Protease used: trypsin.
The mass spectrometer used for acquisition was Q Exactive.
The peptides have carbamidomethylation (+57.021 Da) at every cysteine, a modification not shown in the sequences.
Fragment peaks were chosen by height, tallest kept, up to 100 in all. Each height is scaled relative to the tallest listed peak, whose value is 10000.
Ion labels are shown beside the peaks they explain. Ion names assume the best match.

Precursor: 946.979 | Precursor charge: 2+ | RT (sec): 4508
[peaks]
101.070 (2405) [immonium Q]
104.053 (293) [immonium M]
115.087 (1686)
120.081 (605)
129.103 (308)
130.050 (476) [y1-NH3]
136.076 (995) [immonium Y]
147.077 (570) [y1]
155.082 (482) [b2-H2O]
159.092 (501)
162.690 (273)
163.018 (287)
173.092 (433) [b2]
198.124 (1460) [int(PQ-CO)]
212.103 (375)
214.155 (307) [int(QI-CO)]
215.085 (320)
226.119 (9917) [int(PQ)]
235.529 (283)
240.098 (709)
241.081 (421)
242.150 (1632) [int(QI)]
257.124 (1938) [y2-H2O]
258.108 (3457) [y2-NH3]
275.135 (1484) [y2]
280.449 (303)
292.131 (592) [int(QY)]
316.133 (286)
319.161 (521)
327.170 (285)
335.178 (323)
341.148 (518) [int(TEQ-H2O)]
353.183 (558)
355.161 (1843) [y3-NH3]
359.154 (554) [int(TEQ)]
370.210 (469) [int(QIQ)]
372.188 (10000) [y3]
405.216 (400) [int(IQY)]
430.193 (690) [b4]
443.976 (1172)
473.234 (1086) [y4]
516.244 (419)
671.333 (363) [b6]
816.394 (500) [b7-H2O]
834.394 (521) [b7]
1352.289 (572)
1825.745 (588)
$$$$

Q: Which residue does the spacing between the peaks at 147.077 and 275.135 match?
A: That is a gap of 128.058, so it matches glutamine (Q) (residue mass 128.059).

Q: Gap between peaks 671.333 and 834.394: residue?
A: A gap of 163.061 fits tyrosine (Y), residue mass 163.063.

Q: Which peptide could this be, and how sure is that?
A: ATEQIQYILQTMTPQQ - 0.99

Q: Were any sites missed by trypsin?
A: None were missed.